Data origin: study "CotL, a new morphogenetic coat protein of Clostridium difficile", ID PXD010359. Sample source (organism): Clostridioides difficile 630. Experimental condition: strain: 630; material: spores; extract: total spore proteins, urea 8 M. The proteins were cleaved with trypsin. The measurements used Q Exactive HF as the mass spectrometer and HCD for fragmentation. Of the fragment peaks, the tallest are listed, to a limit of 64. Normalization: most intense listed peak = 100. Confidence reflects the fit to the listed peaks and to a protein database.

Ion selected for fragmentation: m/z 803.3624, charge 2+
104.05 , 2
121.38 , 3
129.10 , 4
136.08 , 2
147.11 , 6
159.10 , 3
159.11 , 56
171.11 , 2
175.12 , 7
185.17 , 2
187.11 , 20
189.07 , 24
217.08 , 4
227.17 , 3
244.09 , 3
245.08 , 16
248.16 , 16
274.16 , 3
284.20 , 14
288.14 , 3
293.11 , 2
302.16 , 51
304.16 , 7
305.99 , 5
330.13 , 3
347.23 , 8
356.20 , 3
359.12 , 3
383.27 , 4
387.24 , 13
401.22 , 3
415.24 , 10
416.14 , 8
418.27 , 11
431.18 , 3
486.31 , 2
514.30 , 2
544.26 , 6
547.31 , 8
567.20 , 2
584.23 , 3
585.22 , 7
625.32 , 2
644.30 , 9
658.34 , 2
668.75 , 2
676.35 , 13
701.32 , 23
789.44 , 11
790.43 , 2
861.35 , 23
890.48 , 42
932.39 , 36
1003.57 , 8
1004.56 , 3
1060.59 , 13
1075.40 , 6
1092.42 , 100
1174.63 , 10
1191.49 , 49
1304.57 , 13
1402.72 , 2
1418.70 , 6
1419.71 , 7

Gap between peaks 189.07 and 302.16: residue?
The spacing comes out at 113.09. That corresponds to leucine or isoleucine (L/I), residue mass 113.08.

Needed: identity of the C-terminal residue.
R (arginine).

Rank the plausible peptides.
  MGLLVC[+57.0215]AC[+57.0215]GPNEER | confident

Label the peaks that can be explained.
175.12 y1; 304.16 y2; 644.30 y5; 701.32 y6; 861.35 y7; 431.18 y7++; 932.39 y8; 1092.42 y9; 1191.49 y10; 1304.57 y11; 189.07 b2; 302.16 b3; 415.24 b4; 514.30 b5; 1075.40 y9-NH3; 274.16 a3; 387.24 a4; 486.31 a5; 171.11 int. GL; 227.17 int. LL; 244.09 int. NE; 284.20 int. GLL; 383.27 int. GLLV; 104.05 imm(M)
Likely co-fragmented peptide: SVDENGITLEEAVTK (2+, m/z 802.90): 147.11 y1; 187.11 b2; 248.16 y2; 347.23 y3; 418.27 y4; 547.31 y5; 676.35 y6; 789.44 y7; 890.48 y8; 1003.57 y9; 1060.59 y10; 1174.63 y11; 1418.70 y13